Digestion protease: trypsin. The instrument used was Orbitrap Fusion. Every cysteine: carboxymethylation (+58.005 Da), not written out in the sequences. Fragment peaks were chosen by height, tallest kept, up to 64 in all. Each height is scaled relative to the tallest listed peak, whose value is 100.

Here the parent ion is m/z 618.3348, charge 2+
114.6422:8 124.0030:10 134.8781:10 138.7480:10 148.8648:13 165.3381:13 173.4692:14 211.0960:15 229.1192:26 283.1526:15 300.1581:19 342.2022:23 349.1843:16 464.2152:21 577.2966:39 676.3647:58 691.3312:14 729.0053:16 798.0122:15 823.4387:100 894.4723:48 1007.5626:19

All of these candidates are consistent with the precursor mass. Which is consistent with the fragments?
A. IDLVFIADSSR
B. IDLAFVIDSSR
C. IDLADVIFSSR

Option B: IDLAFVIDSSR. Per candidate, the matched b and y ions number 6 for A, 9 for B and 6 for C.

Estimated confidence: 99%
Ion assignments:
ion	m/z
b2	229.12
internal DLA	300.16
b3	342.20
y3	349.18
y4	464.22
y5	577.30
y6	676.36
y7	823.44
y8	894.47
y9	1007.56